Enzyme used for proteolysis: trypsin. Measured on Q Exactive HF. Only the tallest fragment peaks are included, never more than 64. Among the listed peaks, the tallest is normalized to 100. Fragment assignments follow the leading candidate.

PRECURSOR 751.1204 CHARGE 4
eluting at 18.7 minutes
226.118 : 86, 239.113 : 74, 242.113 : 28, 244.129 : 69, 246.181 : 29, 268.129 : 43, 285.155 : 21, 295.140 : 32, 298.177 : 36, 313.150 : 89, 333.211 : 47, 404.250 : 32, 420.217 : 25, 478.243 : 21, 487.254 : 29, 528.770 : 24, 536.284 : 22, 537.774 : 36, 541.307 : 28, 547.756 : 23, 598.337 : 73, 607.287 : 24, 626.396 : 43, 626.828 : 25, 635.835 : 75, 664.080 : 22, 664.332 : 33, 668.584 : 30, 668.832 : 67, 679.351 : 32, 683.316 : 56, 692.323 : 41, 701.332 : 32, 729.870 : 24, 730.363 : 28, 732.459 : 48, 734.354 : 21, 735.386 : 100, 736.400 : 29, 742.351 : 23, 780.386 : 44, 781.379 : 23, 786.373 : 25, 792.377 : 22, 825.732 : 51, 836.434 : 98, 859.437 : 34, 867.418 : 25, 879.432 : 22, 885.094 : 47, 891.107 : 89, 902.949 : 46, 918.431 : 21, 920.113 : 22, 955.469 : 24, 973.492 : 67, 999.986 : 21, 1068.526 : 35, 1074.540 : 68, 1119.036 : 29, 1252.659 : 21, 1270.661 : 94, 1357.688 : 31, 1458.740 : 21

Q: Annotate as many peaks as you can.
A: y2 +VK at 246.18, y3 +S at 333.21, y4 +A at 404.25, y5 +H at 541.31, y7 +HG at 735.39, y8 +T at 836.43, y9 +H at 973.49, y9²⁺ at 487.25, y10 +T at 1074.54, y10²⁺ at 537.77, y12 +PV at 1270.66, y12²⁺ at 635.84, y13 +S at 1357.69, y13²⁺ at 679.35, y14 +T at 1458.74, y14²⁺ at 729.87, y17²⁺ +SAT at 859.44, y18²⁺ +S at 902.95, y20²⁺ +GH at 999.99, y21²⁺ +H at 1068.53, y22²⁺ +T at 1119.04, y24³⁺ +TH at 825.73, y26³⁺ +PV at 891.11, y27³⁺ +S at 920.11, b3 +AAT at 244.13, y9-H2O²⁺ at 478.24, y10-H2O²⁺ at 528.77, y12-H2O at 1252.66, y12-H2O²⁺ at 626.83, b3-H2O at 226.12, b4-H2O at 313.15, int. TH at 239.11, int. PVT at 298.18, int. PVTHT at 536.28

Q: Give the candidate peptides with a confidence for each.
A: {"AATSPVTHTHGHSSATTSPVTHTHGHASVK": "near certain"}

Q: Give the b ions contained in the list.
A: b3.

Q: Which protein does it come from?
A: Protein HBT1 (HBT1, Q07653), residues 186 to 215.

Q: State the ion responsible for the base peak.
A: m/z 735.386: y7, the last 7 residues (HGHASVK), charge 1+.

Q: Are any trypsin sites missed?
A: No missed cleavages.